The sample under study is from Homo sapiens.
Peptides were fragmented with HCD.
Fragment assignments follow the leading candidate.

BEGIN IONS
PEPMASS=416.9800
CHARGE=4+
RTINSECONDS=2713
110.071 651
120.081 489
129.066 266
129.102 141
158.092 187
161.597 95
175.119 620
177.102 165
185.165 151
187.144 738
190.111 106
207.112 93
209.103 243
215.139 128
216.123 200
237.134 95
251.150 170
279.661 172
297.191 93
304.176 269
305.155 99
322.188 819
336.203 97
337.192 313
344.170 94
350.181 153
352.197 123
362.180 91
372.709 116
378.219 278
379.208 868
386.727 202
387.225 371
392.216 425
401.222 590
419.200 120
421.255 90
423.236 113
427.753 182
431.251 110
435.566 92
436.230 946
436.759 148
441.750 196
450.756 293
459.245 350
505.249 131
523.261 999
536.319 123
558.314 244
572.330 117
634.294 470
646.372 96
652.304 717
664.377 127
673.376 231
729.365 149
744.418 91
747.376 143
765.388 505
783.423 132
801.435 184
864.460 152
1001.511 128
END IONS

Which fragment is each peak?
* 175.119 = y1+
* 322.188 = y2+
* 161.597 = y2++
* 379.208 = y3+
* 190.111 = y3++
* 436.230 = y4+
* 523.261 = y5+
* 652.304 = y6+
* 765.388 = y7+
* 864.460 = y8+
* 1001.511 = y9+
* 129.066 = b2+
* 664.377 = b7+
* 801.435 = b8+
* 401.222 = b8++
* 450.756 = b9++
* 158.092 = y1-NH3+
* 304.176 = y2-H2O+
* 362.180 = y3-NH3+
* 419.200 = y4-NH3+
* 505.249 = y5-H2O+
* 634.294 = y6-H2O+
* 747.376 = y7-H2O+
* 646.372 = b7-H2O+
* 783.423 = b8-H2O+
* 392.216 = b8-H2O++
* 441.750 = b9-H2O++
* 187.144 = int TI-CO
* 209.103 = int HA
* 215.139 = int TI
* 237.134 = int HV
* 251.150 = int IH
* 352.197 = int TIH
* 421.255 = int ALHV
* 423.236 = int ATIH
* 459.245 = int HALH
* 110.071 = immonium H
* 120.081 = immonium F

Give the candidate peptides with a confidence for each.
{"GATIHALHVLESGGFR": 0.90}

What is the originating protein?
Pyrroline-5-carboxylate reductase 1, mitochondrial (PYCR1, P32322), residues 236 to 251.

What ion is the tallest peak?
m/z 523.261 is due to y5+, that is, the last 5 residues (SGGFR), charge 1+.

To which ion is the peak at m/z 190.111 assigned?
m/z 190.111 is due to y3++, that is, the last 3 residues (GFR), charge 2+.